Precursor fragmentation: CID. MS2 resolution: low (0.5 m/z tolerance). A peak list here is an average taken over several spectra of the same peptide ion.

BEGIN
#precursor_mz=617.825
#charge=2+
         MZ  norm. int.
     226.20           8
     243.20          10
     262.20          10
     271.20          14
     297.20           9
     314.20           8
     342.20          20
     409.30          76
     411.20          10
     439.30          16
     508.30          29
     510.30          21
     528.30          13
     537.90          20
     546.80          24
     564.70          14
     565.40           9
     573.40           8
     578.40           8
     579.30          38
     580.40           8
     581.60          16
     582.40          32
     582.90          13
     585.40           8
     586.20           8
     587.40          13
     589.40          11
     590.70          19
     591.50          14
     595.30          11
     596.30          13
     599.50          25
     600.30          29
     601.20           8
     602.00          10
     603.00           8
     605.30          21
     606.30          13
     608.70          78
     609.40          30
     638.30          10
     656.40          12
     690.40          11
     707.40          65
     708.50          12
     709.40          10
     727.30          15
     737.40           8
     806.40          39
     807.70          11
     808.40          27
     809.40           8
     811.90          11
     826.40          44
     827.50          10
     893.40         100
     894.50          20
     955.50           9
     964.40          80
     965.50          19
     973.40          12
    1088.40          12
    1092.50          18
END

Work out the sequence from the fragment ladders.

The neutral mass calculated from the precursor m/z 617.825 and charge 2+ is 1233.635 Da.

y series, C-terminal end first, starting from the mass of water plus a proton (19.018):
y2 262.20: +243.18 = a gap consistent with D + K/Q, or E + N, or G + W, or R + S
y3 409.30: +147.10 = F
y4 508.30: +99.00 = V
y5 579.30: +71.00 = A
y6 707.40: +128.10 = K/Q
y7 806.40: +99.00 = V
y8 893.40: +87.00 = S
y9 964.40: +71.00 = A
y(n) 1092.50: +128.10 = a gap consistent with K/Q, or A + G
Intact peptide (MH+) less the final y ion: 142.14 = maybe A + A

For the b series, read from the N-terminus and start from a proton (1.007):
b(n) 271.20: +270.19 = a gap consistent with N + R
b(n) 342.20: +71.00 = A
b(n) 528.30: +186.10 = a gap consistent with W, or A + D, or E + G, or S + V
b(n) 656.40: +128.10 = K/Q
b(n) 727.30: +70.90 = A
b(n) 826.40: +99.10 = V
b(n) 973.40: +147.00 = F
Taking water and the last b ion from MH+ leaves 243.23 = a gap consistent with D + K/Q, or E + N, or G + W, or R + S

Together the steps give [142.14 Da][128.10 Da]ASV(K/Q)AVF[243.18 Da], with each open stretch written as its mass.

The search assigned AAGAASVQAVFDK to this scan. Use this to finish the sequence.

AA accounts for the 142.14 gap (calc. 142.074).
GA accounts for the 128.10 gap (calc. 128.059).
DK accounts for the 243.18 gap (calc. 243.122).
Calculated mass 1233.635 Da; observed 1233.635 Da.

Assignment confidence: confident, 99%
Identified fragments: 262.20 y2 +DK | 409.30 y3 +F | 508.30 y4 +V | 579.30 y5 +A | 707.40 y6 +Q | 806.40 y7 +V | 893.40 y8 +S | 964.40 y9 +A | 1092.50 y11 +GA | 546.80 y11++ | 582.40 y12++ +A | 271.20 b4 | 342.20 b5 +A | 528.30 b7 +SV | 656.40 b8 +Q | 727.30 b9 +A | 826.40 b10 +V | 973.40 b11 +F | 411.20 b6-H2O | 510.30 b7-H2O | 638.30 b8-H2O | 808.40 b10-H2O | 955.50 b11-H2O | 243.20 a4 | 314.20 a5 | 608.70 precursor-H2O++ | 580.40 y5 isotope | 708.50 y6 isotope | 827.50 b10 isotope | 894.50 y8 isotope | 965.50 y9 isotope